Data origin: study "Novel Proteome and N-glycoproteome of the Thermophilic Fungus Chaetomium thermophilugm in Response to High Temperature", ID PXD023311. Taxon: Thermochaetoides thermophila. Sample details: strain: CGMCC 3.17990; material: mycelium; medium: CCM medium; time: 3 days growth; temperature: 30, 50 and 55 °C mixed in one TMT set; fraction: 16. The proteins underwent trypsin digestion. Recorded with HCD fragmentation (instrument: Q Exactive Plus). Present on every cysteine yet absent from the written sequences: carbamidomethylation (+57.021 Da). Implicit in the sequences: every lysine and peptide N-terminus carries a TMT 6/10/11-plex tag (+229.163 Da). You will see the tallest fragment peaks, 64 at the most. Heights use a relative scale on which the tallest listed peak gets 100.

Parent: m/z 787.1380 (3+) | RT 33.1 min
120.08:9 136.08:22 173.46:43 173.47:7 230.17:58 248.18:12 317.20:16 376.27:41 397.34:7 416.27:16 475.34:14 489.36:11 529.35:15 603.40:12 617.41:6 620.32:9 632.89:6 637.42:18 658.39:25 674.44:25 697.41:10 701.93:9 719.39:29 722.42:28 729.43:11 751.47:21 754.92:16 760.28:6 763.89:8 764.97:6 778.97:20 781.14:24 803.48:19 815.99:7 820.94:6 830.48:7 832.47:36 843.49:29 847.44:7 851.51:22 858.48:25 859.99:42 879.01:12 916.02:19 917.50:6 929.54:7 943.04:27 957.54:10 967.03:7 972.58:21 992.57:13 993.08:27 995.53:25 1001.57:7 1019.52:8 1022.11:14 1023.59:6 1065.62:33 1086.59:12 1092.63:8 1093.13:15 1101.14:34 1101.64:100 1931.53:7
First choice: SVLEAEVEKLEAQVK 0.99
Modified residues: only the fixed ones | Formula: C97[13C]12H186N21[15N]3O32 | Calculated mass: 2358.3979 Da | Backbone bonds with an ion: 14 of 14 | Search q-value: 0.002 | Observed mass: 2358.392 Da | Specificity: one end was not made by the enzyme | Order not shown by the fragments: none
Marked peaks: 230.17 -> intact tag, 317.20 -> b1, 376.27 -> y1, 416.27 -> b2, 475.34 -> y2, 529.35 -> b3, 603.40 -> y3, 637.42 -> y7^2, 658.39 -> b4, 674.44 -> y4, 701.93 -> y8^2, 722.42 -> b9^2, 729.43 -> b5, 751.47 -> y9^2, 778.97 -> b10^2, 781.14 -> prec-18^3, 803.48 -> y5, 815.99 -> y10^2, 830.48 -> a6, 843.49 -> b11^2, 851.51 -> y11^2, 858.48 -> b6, 879.01 -> b12^2, 916.02 -> y12^2, 943.04 -> b13^2, 957.54 -> b7, 972.58 -> y13^2, 992.57 -> b14^2, 993.08 -> b14^2 isotope, 1022.11 -> y14^2, 1086.59 -> b8